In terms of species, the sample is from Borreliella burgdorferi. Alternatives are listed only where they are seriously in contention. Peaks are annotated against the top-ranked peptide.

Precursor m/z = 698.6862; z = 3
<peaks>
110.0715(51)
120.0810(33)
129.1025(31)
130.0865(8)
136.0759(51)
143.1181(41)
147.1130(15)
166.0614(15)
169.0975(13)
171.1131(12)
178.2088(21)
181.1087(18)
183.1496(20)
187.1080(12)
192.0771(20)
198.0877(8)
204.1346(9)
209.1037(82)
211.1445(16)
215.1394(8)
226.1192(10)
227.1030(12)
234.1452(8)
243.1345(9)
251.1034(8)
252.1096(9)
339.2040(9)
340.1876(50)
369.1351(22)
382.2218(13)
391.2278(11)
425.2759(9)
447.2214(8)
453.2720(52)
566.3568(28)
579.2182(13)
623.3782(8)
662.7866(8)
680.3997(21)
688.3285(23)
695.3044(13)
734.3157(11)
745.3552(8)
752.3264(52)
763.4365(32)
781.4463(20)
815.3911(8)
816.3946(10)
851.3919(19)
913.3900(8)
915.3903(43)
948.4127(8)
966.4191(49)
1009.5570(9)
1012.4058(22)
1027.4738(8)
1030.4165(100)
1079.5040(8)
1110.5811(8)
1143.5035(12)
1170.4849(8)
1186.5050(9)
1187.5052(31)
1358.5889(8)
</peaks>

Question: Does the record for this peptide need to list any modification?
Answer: Yes, the peptide has oxidation on M15.

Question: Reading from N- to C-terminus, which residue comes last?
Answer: Lysine (K).

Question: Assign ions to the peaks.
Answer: {"y1": 147.1130, "y4": 447.2214, "y6": 695.3044, "y7": 752.3264, "y8": 915.3903, "y9": 1030.4165, "y10": 1143.5035, "y12": 1358.5889, "b2": 171.1131, "b6": 623.3782, "y1-H2O": 129.1025, "y1-NH3": 130.0865, "y7-CH4SO": 688.3285, "y7-H2O": 734.3157, "y8-CH4SO": 851.3919, "y9-CH4SO": 966.4191, "y9-H2O": 1012.4058, "y10-CH4SO": 1079.5040, "a2": 143.1181, "internal PIE": 340.1876, "internal IPIE": 453.2720, "internal PIEII": 566.3568, "internal PIEIIN": 680.3997, "imm. Y": 136.0759}

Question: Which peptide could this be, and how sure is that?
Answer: GIPIEIINTIDYGTM[Oxidation]NGEK
Match confidence: almost certain